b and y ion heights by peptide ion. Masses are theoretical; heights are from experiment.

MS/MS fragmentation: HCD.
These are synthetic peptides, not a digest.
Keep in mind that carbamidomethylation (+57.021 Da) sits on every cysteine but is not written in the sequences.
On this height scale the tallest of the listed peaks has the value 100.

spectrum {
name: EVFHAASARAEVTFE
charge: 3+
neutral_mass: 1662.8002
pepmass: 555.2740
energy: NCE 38
m/e, Rel. Int. [%], Annotation
148.0604, 100, y(1)
229.1183, 21, b(2)
295.1288, 39, y(2)
376.1867, 2, b(3)
485.2487, 14, b(9)^2+
495.2449, 13, y(4)
513.2456, 13, b(4)
520.7672, 8, b(10)^2+
576.2882, 31, y(11)^2+
584.2827, 11, b(5)
585.2885, 39, b(11)^2+
634.8228, 14, b(12)^2+
655.3198, 5, b(6)
685.3466, 10, b(13)^2+
1040.5272, 3, b(10)
1151.5691, 2, y(11)
1169.5698, 5, b(11)
1268.6382, 2, b(12)
}

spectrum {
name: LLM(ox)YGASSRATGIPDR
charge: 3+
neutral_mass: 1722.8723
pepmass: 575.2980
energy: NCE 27
m/e, Rel. Int. [%], Annotation
175.1190, 5, y(1)
227.1754, 14, b(2)
374.2108, 10, b(3)
387.1987, 2, y(3)
486.7647, 2, y(9)^2+
530.2807, 7, y(10)^2+
557.3042, 1, y(5)
565.7993, 9, y(11)^2+
594.3100, 46, y(12)^2+
675.8417, 83, y(13)^2+
717.8741, 12, b(14)^2+
749.3594, 100, y(14)^2+
805.9014, 10, y(15)^2+
}

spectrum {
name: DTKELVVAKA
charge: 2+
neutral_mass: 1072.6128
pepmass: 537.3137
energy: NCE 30
m/e, Rel. Int. [%], Annotation
217.0819, 12, b(2)
218.1499, 68, y(2)
289.1870, 45, y(3)
345.1768, 8, b(3)
388.2554, 26, y(4)
429.2764, 48, y(8)^2+
474.2195, 28, b(4)
479.8002, 100, y(9)^2+
487.3239, 20, y(5)
492.7899, 7, b(9)^2+
587.3035, 29, b(5)
600.4079, 27, y(6)
686.3719, 40, b(6)
729.4505, 57, y(7)
785.4404, 41, b(7)
856.4775, 44, b(8)
857.5455, 18, y(8)
}

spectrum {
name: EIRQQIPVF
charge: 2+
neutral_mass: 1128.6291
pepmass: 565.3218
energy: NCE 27
m/e, Rel. Int. [%], Annotation
166.0863, 13, y(1)
243.1339, 2, b(2)
265.1547, 4, y(2)
328.1797, 6, b(5)^2+
362.2074, 60, y(3)
384.7218, 12, b(6)^2+
399.2350, 1, b(3)
433.2481, 28, b(7)^2+
475.2915, 2, y(4)
482.7823, 5, b(8)^2+
655.3522, 17, b(5)
768.4363, 100, b(6)
887.5098, 2, y(7)
964.5574, 13, b(8)
}

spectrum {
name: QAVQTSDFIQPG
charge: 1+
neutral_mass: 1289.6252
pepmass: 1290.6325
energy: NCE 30
m/e, Rel. Int. [%], Annotation
200.1030, 30, b(2)
299.1714, 100, b(3)
301.1506, 13, y(3)
427.2299, 46, b(4)
528.2776, 37, b(5)
730.3366, 60, b(7)
763.3621, 15, y(7)
877.4050, 84, b(8)
990.4891, 57, b(9)
1118.5476, 15, b(10)
}

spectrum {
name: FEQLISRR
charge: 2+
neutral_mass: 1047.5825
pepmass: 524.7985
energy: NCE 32
m/e, Rel. Int. [%], Annotation
175.1190, 100, y(1)
277.1183, 27, b(2)
386.7430, 68, y(6)^2+
405.1768, 28, b(3)
418.2521, 30, y(3)
451.2643, 42, y(7)^2+
531.3362, 15, y(4)
874.4781, 23, b(7)
}

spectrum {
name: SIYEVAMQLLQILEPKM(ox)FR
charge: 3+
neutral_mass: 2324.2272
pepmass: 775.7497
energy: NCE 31
m/e, Rel. Int. [%], Annotation
175.1190, 11, y(1)
201.1234, 87, b(2)
322.1874, 10, y(2)
347.6889, 3, y(5)^2+
364.1867, 44, b(3)
412.2102, 2, y(6)^2+
469.2228, 6, y(3)
493.2293, 46, b(4)
589.3235, 10, y(9)^2+
592.2977, 10, b(5)
597.3177, 2, y(4)
645.8655, 24, y(10)^2+
663.3348, 6, b(6)
694.3705, 100, y(5)
702.4076, 29, y(11)^2+
766.4369, 30, y(12)^2+
823.4131, 56, y(6)
831.9572, 44, y(13)^2+
867.4757, 90, y(14)^2+
917.0099, 58, y(15)^2+
936.4971, 68, y(7)
981.5312, 29, y(16)^2+
1049.5812, 42, y(8)
1063.0629, 27, y(17)^2+
1177.6398, 42, y(9)
1290.7239, 25, y(10)
1403.8079, 9, y(11)
1531.8665, 2, y(12)
}

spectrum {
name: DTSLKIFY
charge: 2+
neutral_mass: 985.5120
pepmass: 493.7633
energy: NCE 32
m/e, Rel. Int. [%], Annotation
182.0812, 100, y(1)
217.0819, 26, b(2)
304.1139, 8, b(3)
329.1496, 25, y(2)
417.1980, 8, b(4)
442.2336, 9, y(3)
570.3286, 23, y(4)
658.3770, 35, b(6)
683.4127, 17, y(5)
770.4447, 26, y(6)
805.4454, 19, b(7)
}

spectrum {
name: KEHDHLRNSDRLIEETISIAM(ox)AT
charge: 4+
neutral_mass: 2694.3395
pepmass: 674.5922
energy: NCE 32
m/e, Rel. Int. [%], Annotation
120.0655, 30, y(1)
191.1026, 33, y(2)
258.1448, 3, b(2)
338.1380, 7, y(3)
395.2037, 1, b(3)
409.1751, 3, y(4)
510.2307, 10, b(4)
581.9677, 1, b(14)^3+
616.7920, 3, b(10)^2+
624.9819, 7, b(15)^3+
658.6644, 31, b(16)^3+
696.3591, 29, b(17)^3+
725.3698, 100, b(18)^3+
751.3846, 1, b(12)^2+
763.0645, 10, b(19)^3+
786.7435, 23, b(20)^3+
835.7553, 4, b(21)^3+
872.4479, 3, b(14)^2+
936.9692, 4, b(15)^2+
987.4930, 11, b(16)^2+
1044.0350, 11, b(17)^2+
1087.5510, 23, b(18)^2+
1144.0931, 9, b(19)^2+
1179.6117, 7, b(20)^2+
}

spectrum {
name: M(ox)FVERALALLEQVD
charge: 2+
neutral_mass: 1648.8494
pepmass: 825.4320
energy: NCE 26
m/e, Rel. Int. [%], Annotation
134.0448, 13, y(1)
233.1132, 35, y(2)
295.1111, 11, b(2)
361.1718, 33, y(3)
394.1795, 11, b(3)
432.2258, 3, b(7)^2+
467.7444, 38, b(8)^2+
490.2144, 19, y(4)
523.2221, 3, b(4)
524.2864, 91, b(9)^2+
580.8284, 56, b(10)^2+
603.2985, 18, y(5)
645.3497, 67, b(11)^2+
679.3232, 4, b(5)
709.3790, 31, b(12)^2+
716.3825, 9, y(6)
750.3604, 9, b(6)
758.9133, 23, b(13)^2+
787.4196, 5, y(7)
863.4444, 41, b(7)
900.5037, 2, y(8)
934.4815, 59, b(8)
1047.5656, 100, b(9)
1127.6418, 1, y(10)
1160.6497, 67, b(10)
1256.6844, 3, y(11)
1289.6923, 42, b(11)
1355.7529, 3, y(12)
1417.7509, 13, b(12)
}

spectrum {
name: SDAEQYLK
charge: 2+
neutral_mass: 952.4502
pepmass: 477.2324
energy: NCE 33
m/e, Rel. Int. [%], Annotation
147.1128, 81, y(1)
203.0663, 100, b(2)
260.1969, 39, y(2)
274.1034, 15, b(3)
423.2602, 44, y(3)
531.2045, 3, b(5)
551.3188, 28, y(4)
680.3614, 46, y(5)
751.3985, 100, y(6)
866.4254, 23, y(7)
}

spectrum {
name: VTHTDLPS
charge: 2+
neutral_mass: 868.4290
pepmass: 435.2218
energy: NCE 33
m/e, Rel. Int. [%], Annotation
201.1234, 3, b(2)
203.1026, 100, y(2)
277.6321, 4, b(5)^2+
338.1823, 14, b(3)
439.2299, 21, b(4)
554.2569, 70, b(5)
667.3409, 31, b(6)
}

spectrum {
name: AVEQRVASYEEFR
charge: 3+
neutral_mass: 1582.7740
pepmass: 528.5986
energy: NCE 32
m/e, Rel. Int. [%], Annotation
171.1128, 12, b(2)
175.1190, 4, y(1)
292.6612, 2, b(5)^2+
322.1874, 10, y(2)
451.2299, 6, y(3)
578.7909, 3, y(9)^2+
580.2725, 8, y(4)
584.3151, 5, b(5)
642.8202, 24, y(10)^2+
683.3835, 2, b(6)
707.3415, 100, y(11)^2+
743.3359, 5, y(5)
754.4206, 1, b(7)
756.8757, 10, y(12)^2+
830.3679, 10, y(6)
841.4526, 3, b(8)
901.4050, 5, y(7)
1000.4734, 2, y(8)
}